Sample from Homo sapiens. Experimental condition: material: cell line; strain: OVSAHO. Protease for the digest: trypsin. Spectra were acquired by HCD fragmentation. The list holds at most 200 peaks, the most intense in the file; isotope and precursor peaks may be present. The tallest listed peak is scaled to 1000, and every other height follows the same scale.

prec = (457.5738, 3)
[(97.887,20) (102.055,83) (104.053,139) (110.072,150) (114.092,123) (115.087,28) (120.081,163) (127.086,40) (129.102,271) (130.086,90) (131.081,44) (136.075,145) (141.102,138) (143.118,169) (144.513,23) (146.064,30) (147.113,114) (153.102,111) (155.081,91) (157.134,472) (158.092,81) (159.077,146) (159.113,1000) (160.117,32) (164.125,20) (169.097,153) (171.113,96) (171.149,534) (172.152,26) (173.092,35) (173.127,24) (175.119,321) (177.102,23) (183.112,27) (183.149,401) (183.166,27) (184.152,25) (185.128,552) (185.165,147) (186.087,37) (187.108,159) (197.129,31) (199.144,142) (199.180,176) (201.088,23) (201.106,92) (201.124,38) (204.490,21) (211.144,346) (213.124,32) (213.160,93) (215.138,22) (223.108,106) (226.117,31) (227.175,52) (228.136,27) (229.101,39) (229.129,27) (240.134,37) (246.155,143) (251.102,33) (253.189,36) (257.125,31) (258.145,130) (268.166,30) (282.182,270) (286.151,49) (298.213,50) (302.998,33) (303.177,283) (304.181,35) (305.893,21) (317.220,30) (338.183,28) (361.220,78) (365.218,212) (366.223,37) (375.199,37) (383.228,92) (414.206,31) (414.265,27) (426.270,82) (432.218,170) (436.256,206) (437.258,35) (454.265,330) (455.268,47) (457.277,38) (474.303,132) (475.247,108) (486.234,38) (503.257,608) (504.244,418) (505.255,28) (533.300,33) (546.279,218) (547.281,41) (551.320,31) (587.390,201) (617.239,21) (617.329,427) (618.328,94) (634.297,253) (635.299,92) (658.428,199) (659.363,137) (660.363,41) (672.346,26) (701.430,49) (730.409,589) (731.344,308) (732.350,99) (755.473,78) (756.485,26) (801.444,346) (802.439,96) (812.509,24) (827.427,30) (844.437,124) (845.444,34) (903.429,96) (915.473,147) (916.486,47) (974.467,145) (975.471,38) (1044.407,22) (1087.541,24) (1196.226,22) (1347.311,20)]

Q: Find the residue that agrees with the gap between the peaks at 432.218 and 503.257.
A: gap=71.039; residue=alanine (A); residue mass=71.037

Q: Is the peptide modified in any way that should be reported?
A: No, there is none to report.

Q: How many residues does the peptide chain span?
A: 13 residues in total.

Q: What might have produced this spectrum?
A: SVPLATAPMAEQR - 99%

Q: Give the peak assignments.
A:
159.113 → a2
503.257 → y4
454.265 → int PLATA
175.119 → y1
731.344 → y6
303.177 → y2
282.182 → int PLA
634.297 → y5
432.218 → y3
187.108 → b2
169.097 → b2-H2O
974.467 → y9
104.053 → M immonium
732.350 → y6 13C
903.429 → y8
635.299 → y5 13C
383.228 → int PLAT
102.055 → E immonium
158.092 → y1-NH3
286.151 → y2-NH3
455.268 → int PLATA 13C
486.234 → y4-NH3
975.471 → y9 13C
304.181 → y2 13C
160.117 → a2 13C
414.206 → y3-H2O
551.320 → b6-H2O
1087.541 → y10

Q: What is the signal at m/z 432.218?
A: The peak at m/z 432.218 is assigned to y3, which represents the last 3 residues (EQR), charge 1+.

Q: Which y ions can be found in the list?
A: y1, y2, y3, y4, y5, y6, y8, y9 and y10.